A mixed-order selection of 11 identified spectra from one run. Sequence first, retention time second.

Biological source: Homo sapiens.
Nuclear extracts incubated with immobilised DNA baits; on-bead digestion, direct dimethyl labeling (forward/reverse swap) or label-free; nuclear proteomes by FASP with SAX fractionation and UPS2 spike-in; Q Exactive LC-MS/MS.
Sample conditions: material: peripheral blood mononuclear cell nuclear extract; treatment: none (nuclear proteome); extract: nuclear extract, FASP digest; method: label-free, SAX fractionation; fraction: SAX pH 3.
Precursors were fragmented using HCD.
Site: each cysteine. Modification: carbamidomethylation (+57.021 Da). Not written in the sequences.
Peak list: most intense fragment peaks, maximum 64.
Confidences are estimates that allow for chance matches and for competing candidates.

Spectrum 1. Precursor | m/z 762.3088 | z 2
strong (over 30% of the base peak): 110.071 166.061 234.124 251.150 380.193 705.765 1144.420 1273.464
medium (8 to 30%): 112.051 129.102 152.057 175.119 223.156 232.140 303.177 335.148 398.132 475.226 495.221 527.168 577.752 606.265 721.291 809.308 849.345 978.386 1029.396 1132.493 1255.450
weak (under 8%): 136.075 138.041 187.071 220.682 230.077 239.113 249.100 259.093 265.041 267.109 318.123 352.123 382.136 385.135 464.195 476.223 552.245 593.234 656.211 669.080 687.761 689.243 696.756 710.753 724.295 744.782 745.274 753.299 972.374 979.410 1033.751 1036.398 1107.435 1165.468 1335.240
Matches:
* IHEDGYSEEECR, very strong, 99%
Fragment ions: 110.071 -> imm(H), 136.075 -> imm(Y), 175.119 -> y1, 223.156 -> a2, 239.113 -> internal-HE-CO, 249.100 -> internal-HE-H2O, 251.150 -> b2, 259.093 -> internal-EE, 267.109 -> internal-HE, 318.123 -> y2-NH3, 335.148 -> y2, 380.193 -> b3, 382.136 -> internal-HED, 464.195 -> y3, 495.221 -> b4, 552.245 -> b5, 593.234 -> y4, 696.756 -> y11-H2O 2+, 705.765 -> y11 2+, 753.299 -> precursor-H2O 2+, 809.308 -> y6, 972.374 -> y7, 1029.396 -> y8, 1144.420 -> y9, 1255.450 -> y10-H2O, 1273.464 -> y10
Retention time: 17.9 min

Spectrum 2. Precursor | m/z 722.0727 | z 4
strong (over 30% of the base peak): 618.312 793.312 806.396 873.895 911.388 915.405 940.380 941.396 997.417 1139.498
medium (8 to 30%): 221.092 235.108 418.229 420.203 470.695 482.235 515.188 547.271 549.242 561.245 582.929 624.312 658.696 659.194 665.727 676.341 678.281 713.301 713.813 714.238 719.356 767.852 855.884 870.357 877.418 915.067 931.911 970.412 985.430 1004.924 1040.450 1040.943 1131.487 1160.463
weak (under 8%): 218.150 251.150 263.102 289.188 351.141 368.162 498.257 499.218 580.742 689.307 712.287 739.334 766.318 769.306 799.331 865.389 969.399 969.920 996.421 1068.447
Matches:
* AASGSHLN[Deamidated]GDLDPDDREEGAASTAEEAAK, very strong, 99%
Fragment ions: 218.150 -> y2, 251.150 -> internal-HL, 289.188 -> y3, 418.229 -> y4, 547.271 -> y5, 561.245 -> b12-H2O 2+, 582.929 -> y17 3+, 618.312 -> y6, 624.312 -> b7, 719.356 -> y7, 739.334 -> b8, 767.852 -> y15 2+, 806.396 -> y8, 865.389 -> y17-NH3 2+, 873.895 -> y17 2+, 877.418 -> y9, 911.388 -> b10, 915.067 -> y27 3+, 915.405 -> y27 3+ iso1, 931.911 -> b18-H2O 2+, 969.399 -> b19 2+, 996.421 -> b20-NH3 2+, 1004.924 -> b20 2+, 1040.450 -> b21 2+, 1040.943 -> b21 2+ iso1, 1131.487 -> y22 2+, 1139.498 -> b12
Retention time: 53.8 min

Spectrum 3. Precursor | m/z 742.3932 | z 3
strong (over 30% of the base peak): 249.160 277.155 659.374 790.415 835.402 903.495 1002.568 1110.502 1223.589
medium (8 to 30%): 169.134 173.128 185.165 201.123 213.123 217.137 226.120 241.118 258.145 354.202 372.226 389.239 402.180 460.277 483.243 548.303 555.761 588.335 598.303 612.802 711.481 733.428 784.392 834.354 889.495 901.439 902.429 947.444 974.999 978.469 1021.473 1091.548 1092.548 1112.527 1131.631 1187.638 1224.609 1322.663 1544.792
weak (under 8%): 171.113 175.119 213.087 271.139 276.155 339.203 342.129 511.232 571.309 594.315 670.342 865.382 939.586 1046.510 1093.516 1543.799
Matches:
* YIYNKPTDDIVLMAQALEK, very strong, 99%
Fragment ions: 249.160 -> a2, 258.145 -> y2-H2O, 271.139 -> internal-AQA, 276.155 -> y2, 277.155 -> b2, 389.239 -> y3, 402.180 -> internal-MAQA, 460.277 -> y4, 555.761 -> b9 2+, 571.309 -> y5-NH3, 588.335 -> y5, 659.374 -> y6, 790.415 -> y7, 903.495 -> y8, 974.999 -> y17 2+, 978.469 -> b8-NH3, 1002.568 -> y9, 1110.502 -> b9, 1223.589 -> b10, 1322.663 -> b11, 1543.799 -> y14
Retention time: 203.7 min

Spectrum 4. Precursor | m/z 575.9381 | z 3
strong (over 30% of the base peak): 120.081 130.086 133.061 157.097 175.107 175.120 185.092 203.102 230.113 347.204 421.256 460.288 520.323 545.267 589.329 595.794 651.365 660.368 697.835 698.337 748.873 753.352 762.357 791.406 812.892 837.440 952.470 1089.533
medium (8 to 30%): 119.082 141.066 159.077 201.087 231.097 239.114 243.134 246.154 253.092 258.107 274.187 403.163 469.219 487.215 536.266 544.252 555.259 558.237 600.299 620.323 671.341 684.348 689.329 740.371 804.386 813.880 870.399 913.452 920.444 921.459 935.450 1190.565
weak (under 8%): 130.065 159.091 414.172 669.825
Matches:
* TTEGFTHDWMVFVR, strong, 90%
Fragment ions: 120.081 -> imm(F), 159.091 -> imm(W), 175.107 -> a2, 175.120 -> y1, 185.092 -> b2-H2O, 203.102 -> b2, 231.097 -> internal-TE, 239.114 -> internal-TH, 253.092 -> internal-HD, 274.187 -> y2, 421.256 -> y3, 520.323 -> y4, 536.266 -> y8-H2O 2+, 545.267 -> y8 2+, 595.794 -> y9 2+, 651.365 -> y5, 689.329 -> y11-NH3 2+, 697.835 -> y11 2+, 698.337 -> y11 2+ iso1, 753.352 -> y12-H2O 2+, 762.357 -> y12 2+, 812.892 -> y13 2+, 837.440 -> y6, 935.450 -> y7-NH3, 952.470 -> y7, 1089.533 -> y8, 1190.565 -> y9
Retention time: 163.1 min

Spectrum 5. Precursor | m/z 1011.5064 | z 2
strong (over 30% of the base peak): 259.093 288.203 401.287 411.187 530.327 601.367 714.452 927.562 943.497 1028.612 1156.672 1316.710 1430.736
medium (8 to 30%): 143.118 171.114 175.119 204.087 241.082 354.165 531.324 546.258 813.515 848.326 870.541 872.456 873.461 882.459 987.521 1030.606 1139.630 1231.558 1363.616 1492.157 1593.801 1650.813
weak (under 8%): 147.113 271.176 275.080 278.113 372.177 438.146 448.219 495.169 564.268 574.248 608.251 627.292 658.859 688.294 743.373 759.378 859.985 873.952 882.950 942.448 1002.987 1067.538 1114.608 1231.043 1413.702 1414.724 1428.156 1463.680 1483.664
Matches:
* EELGYNCQTGGVIAEILR, very strong, 99%
Fragment ions: 143.118 -> internal-LG-CO, 171.114 -> internal-LG, 175.119 -> y1, 241.082 -> b2-H2O, 259.093 -> b2, 271.176 -> y2-NH3, 275.080 -> internal-NC, 278.113 -> internal-YN, 288.203 -> y2, 354.165 -> b3-H2O, 372.177 -> b3, 401.287 -> y3, 411.187 -> b4-H2O, 438.146 -> internal-YNC, 448.219 -> internal-LGYN, 495.169 -> internal-GYNC, 530.327 -> y4, 574.248 -> b5-H2O, 601.367 -> y5, 658.859 -> y12 2+, 688.294 -> b6-H2O, 714.452 -> y6, 813.515 -> y7, 848.326 -> b7-H2O, 870.541 -> y8, 873.461 -> y16-H2O 2+, 873.952 -> y16-NH3 2+, 882.459 -> y16 2+, 927.562 -> y9, 1002.987 -> precursor-NH3 2+, 1028.612 -> y10, 1156.672 -> y11, 1316.710 -> y12, 1430.736 -> y13, 1593.801 -> y14, 1650.813 -> y15
Retention time: 195.0 min

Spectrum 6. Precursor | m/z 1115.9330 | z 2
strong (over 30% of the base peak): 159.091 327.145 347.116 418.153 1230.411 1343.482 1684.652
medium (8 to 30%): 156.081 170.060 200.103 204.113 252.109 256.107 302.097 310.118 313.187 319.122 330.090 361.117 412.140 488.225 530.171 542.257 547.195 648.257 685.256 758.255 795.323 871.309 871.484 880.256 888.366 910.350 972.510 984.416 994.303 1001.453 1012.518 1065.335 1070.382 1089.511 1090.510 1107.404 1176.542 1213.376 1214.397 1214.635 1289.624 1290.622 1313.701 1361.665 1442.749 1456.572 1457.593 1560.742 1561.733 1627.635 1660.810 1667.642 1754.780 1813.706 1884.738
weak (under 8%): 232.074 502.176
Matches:
* WCAEGGNLICCDFCHNAF, very strong, 99%
Fragment ions: 159.091 -> imm(W), 232.074 -> internal-CA, 252.109 -> internal-HN, 319.122 -> a2, 347.116 -> b2, 361.117 -> internal-CAE, 412.140 -> internal-CHN, 418.153 -> b3, 488.225 -> y4, 547.195 -> b4, 648.257 -> y5, 758.255 -> b7-NH3, 795.323 -> y6, 888.366 -> b8, 910.350 -> y7, 984.416 -> b9-NH3, 1001.453 -> b9, 1070.382 -> y8, 1107.404 -> precursor-NH3 2+, 1213.376 -> y9-NH3, 1230.411 -> y9, 1343.482 -> y10, 1456.572 -> y11, 1627.635 -> y13, 1667.642 -> y14-NH3, 1684.652 -> y14, 1813.706 -> y15, 1884.738 -> y16
Retention time: 168.4 min

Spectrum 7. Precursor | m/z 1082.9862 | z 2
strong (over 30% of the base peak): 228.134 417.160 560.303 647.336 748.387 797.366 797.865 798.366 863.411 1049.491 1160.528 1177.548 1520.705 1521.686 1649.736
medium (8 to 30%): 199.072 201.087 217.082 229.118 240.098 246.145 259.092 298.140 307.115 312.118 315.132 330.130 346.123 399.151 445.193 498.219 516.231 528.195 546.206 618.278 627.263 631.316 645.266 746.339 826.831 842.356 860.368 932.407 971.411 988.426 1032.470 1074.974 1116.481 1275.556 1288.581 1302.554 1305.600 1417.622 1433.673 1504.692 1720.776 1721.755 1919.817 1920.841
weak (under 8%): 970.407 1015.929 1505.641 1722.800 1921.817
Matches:
* VSEEAESQQQWDTSKGEQV, very strong, 99%
Fragment ions: 199.072 -> internal-SE-H2O, 201.087 -> internal-EA, 217.082 -> internal-SE, 228.134 -> y2-H2O, 229.118 -> y2-NH3, 246.145 -> y2, 259.092 -> internal-EE, 298.140 -> b3-H2O, 312.118 -> internal-EEA-H2O, 315.132 -> internal-GEQ, 330.130 -> internal-EEA, 346.123 -> internal-SEE, 417.160 -> internal-SEEA, 445.193 -> b4, 498.219 -> b5-H2O, 516.231 -> b5, 560.303 -> y5, 627.263 -> b6-H2O, 645.266 -> b6, 647.336 -> y6, 748.387 -> y7, 842.356 -> b8-H2O, 860.368 -> b8, 863.411 -> y8, 970.407 -> b9-H2O, 988.426 -> b9, 1015.929 -> b18-NH3 2+, 1032.470 -> y9-NH3, 1049.491 -> y9, 1116.481 -> b10, 1160.528 -> y10-NH3, 1177.548 -> y10, 1288.581 -> y11-NH3, 1302.554 -> b11, 1305.600 -> y11, 1433.673 -> y12, 1520.705 -> y13, 1649.736 -> y14, 1720.776 -> y15, 1919.817 -> b17
Retention time: 46.2 min

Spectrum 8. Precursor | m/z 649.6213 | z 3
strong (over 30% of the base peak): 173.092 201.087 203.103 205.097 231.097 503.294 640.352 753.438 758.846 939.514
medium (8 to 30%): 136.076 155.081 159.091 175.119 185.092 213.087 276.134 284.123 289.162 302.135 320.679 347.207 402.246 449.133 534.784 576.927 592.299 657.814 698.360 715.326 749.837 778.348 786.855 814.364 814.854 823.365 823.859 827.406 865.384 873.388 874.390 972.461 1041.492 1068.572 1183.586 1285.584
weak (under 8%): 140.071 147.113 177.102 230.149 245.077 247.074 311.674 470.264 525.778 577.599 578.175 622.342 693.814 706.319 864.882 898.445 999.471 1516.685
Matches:
* AETESDMDEWIHTLNR, very strong, 99%
Fragment ions: 159.091 -> imm(W), 173.092 -> a2, 175.119 -> y1, 201.087 -> b2, 203.103 -> internal-ET-CO, 213.087 -> internal-ET-H2O, 231.097 -> internal-ET, 245.077 -> internal-DE, 247.074 -> internal-DM, 284.123 -> b3-H2O, 289.162 -> y2, 302.135 -> b3, 311.674 -> y5-H2O 2+, 320.679 -> y5 2+, 402.246 -> y3, 449.133 -> internal-SDMD, 470.264 -> y7 2+, 503.294 -> y4, 525.778 -> y8-H2O 2+, 534.784 -> y8 2+, 592.299 -> y9 2+, 622.342 -> y5-H2O, 640.352 -> y5, 657.814 -> y10 2+, 706.319 -> y11-H2O 2+, 715.326 -> y11 2+, 749.837 -> y12-H2O 2+, 753.438 -> y6, 758.846 -> y12 2+, 814.364 -> y13-H2O 2+, 814.854 -> y13-NH3 2+, 823.365 -> y13 2+, 864.882 -> y14-H2O 2+, 865.384 -> y14-NH3 2+, 939.514 -> y7, 1068.572 -> y8, 1183.586 -> y9, 1516.685 -> y12
Retention time: 134.1 min

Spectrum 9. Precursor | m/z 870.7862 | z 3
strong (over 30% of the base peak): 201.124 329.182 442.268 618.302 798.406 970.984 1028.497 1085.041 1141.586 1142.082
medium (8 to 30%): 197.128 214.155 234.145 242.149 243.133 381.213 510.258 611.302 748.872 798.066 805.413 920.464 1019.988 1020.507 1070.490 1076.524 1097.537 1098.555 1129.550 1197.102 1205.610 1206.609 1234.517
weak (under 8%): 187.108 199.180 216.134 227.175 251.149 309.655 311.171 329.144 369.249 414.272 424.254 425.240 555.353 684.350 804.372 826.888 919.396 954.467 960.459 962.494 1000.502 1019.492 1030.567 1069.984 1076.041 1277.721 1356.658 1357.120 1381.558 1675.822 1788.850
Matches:
* SLQLLDTTEIENRPEFITEFSK, very strong, 99%
Fragment ions: 199.180 -> internal-LL-CO, 201.124 -> b2, 214.155 -> internal-LQ-CO, 216.134 -> y2-H2O, 227.175 -> internal-LL, 234.145 -> y2, 242.149 -> internal-LQ, 243.133 -> internal-EI, 311.171 -> b3-H2O, 329.182 -> b3, 381.213 -> y3, 414.272 -> a4, 424.254 -> b4-H2O, 425.240 -> b4-NH3, 442.268 -> b4, 510.258 -> y4, 555.353 -> b5, 611.302 -> y5, 684.350 -> y11 2+, 748.872 -> y12 2+, 805.413 -> y13 2+, 920.464 -> y15 2+, 970.984 -> y16 2+, 1000.502 -> y8, 1019.492 -> y17-H2O 2+, 1019.988 -> y17-NH3 2+, 1028.497 -> y17 2+, 1076.041 -> y18-H2O 2+, 1076.524 -> y18-NH3 2+, 1085.041 -> y18 2+, 1141.586 -> y19 2+, 1142.082 -> y19 2+ iso1, 1197.102 -> y20-NH3 2+, 1205.610 -> y20 2+
Retention time: 203.7 min

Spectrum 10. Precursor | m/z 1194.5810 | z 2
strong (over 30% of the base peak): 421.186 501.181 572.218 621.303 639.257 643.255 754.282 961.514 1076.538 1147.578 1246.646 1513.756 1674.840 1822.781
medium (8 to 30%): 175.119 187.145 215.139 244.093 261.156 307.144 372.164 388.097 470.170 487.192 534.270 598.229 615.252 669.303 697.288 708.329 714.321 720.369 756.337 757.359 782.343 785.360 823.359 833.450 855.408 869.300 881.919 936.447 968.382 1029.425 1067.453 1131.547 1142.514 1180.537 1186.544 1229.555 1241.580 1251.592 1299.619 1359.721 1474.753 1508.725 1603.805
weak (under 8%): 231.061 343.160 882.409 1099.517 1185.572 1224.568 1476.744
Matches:
* WGQDQVAEDLVAN[Deamidated]GALVSICNK, very strong, 99%
Fragment ions: 244.093 -> internal-QD, 261.156 -> y2, 343.160 -> internal-DQV, 372.164 -> b3, 421.186 -> y3, 470.170 -> b4-NH3, 487.192 -> b4, 534.270 -> y4, 598.229 -> b5-NH3, 615.252 -> b5, 621.303 -> y5, 697.288 -> b6-NH3, 714.321 -> b6, 720.369 -> y6, 757.359 -> a7, 785.360 -> b7, 833.450 -> y7, 961.514 -> y9, 1029.425 -> b9, 1076.538 -> y10, 1142.514 -> b10, 1147.578 -> y11, 1185.572 -> precursor-H2O 2+, 1224.568 -> b11-NH3, 1241.580 -> b11, 1246.646 -> y12, 1359.721 -> y13, 1474.753 -> y14, 1603.805 -> y15, 1674.840 -> y16
Retention time: 179.2 min

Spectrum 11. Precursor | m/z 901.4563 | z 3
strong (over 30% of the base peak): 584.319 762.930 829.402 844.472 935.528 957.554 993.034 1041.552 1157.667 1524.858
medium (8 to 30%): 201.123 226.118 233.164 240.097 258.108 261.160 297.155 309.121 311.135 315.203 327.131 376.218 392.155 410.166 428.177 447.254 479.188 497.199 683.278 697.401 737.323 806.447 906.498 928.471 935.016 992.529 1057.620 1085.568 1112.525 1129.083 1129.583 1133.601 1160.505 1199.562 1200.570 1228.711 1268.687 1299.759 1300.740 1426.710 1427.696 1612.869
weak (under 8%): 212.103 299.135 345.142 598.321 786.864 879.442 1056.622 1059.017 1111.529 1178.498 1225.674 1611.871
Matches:
* EAGSTSWDGSLSPQAATVLFLHATQK, very strong, 99%
Fragment ions: 201.123 -> internal-SL, 226.118 -> internal-PQ, 233.164 -> internal-LF-CO, 240.097 -> b3-H2O, 258.108 -> b3, 261.160 -> internal-LF, 297.155 -> internal-PQA, 327.131 -> b4-H2O, 345.142 -> b4, 376.218 -> y3, 428.177 -> b5-H2O, 447.254 -> y4, 584.319 -> y5, 697.401 -> y6, 762.930 -> y14 2+, 806.447 -> y15 2+, 844.472 -> y7, 906.498 -> y17 2+, 935.016 -> y18 2+, 957.554 -> y8, 992.529 -> y19 2+, 993.034 -> y19 2+ iso1, 1056.622 -> y9, 1085.568 -> y20 2+, 1129.083 -> y21 2+, 1129.583 -> y21 2+ iso1, 1157.667 -> y10, 1178.498 -> b12, 1228.711 -> y11, 1299.759 -> y12, 1524.858 -> y14, 1611.871 -> y15, 1612.869 -> y15 iso1
Retention time: 210.8 min